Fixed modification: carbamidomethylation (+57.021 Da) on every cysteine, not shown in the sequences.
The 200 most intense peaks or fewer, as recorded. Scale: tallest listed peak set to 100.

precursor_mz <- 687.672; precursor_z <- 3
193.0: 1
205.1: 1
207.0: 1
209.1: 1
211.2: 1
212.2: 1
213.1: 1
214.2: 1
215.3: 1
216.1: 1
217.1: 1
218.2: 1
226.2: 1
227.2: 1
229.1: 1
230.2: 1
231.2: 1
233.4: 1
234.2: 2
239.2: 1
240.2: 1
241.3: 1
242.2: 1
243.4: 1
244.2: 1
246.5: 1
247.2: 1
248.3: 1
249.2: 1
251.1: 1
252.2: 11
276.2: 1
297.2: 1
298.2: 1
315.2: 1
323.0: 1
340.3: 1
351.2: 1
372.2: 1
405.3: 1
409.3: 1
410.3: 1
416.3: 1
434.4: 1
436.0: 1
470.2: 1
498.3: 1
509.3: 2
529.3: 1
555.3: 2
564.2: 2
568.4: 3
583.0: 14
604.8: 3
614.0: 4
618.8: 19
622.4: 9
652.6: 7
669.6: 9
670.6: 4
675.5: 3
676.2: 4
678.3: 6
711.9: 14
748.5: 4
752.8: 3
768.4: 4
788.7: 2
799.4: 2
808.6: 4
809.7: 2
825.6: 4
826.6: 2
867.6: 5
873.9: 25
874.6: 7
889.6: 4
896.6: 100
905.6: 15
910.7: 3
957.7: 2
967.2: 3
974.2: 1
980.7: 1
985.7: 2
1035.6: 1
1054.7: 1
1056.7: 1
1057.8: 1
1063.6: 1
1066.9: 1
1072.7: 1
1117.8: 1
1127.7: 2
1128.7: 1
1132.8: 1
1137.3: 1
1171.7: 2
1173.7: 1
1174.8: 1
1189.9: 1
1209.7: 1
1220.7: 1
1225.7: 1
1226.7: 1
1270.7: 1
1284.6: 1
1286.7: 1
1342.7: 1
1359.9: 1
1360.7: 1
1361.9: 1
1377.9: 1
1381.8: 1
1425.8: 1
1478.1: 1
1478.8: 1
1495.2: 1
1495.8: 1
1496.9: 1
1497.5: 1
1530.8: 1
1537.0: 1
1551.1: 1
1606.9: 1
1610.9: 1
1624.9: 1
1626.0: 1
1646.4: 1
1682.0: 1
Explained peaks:
| m/z | ion |
|---|---|
| 252.2 | y2 |
| 509.3 | b5-NH3 |
| 568.4 | y10 2+ |
| 583.0 | y15 3+ |
| 618.8 | y11 2+ |
| 622.4 | b6-NH3 |
| 711.9 | y12 2+ |
| 768.4 | y13 2+ |
| 873.9 | y15 2+ |
| 896.6 | b16-H2O 2+ |
| 905.6 | b16 2+ |
| 967.2 | y17 2+ |
Rank 1: QGEPNLWTGR(+10)LDSETDPK(+8)
Confidence: near certain
Modified residues: a heavy SILAC label on R10 and a heavy SILAC label on K18; Protein: Formimidoylglutamase (hutG, A6QJH5); Location: 4-21; Species: Staphylococcus aureus; Neutral mass: 2059.994 Da

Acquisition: The origin of the sample is Staphylococcus aureus subsp. aureus str. Newman. The protein sample was treated with trypsin for digestion. Expect fragment mass errors of up to 0.5 m/z.